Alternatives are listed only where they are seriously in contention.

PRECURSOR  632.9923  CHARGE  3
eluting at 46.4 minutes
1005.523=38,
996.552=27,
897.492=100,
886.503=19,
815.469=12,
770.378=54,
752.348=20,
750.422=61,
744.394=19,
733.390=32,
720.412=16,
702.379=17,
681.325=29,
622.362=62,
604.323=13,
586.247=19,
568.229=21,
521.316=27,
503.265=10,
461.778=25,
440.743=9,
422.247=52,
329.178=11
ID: EEAQQLAMVFQTVGAFK (confidence 99%)
Modified residues: none | Formula: C85H133N21O26S | Calculated monoisotopic mass: 1895.9451 Da | Precursor mass error: +5.2 ppm | Explained intensity: 74% | Neutral mass: 1895.955 Da
Annotated peaks:
y4 422.247
y5 521.316
y6 622.362
y7 750.422
y8 897.492
y9 996.552
b5 586.247
b7 770.378
y7-NH3 733.390
y8-NH3^2 440.743
b5-H2O 568.229
b6-H2O 681.325
b7-H2O 752.348

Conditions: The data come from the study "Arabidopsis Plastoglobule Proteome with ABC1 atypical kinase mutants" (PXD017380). The specimen is from Arabidopsis thaliana. Experimental condition: strain: Col-0; time: 2.5 weeks growth; medium: soil, 16 hour photoperiod. Enzymatic digestion was performed using trypsin. Spectra from Q Exactive.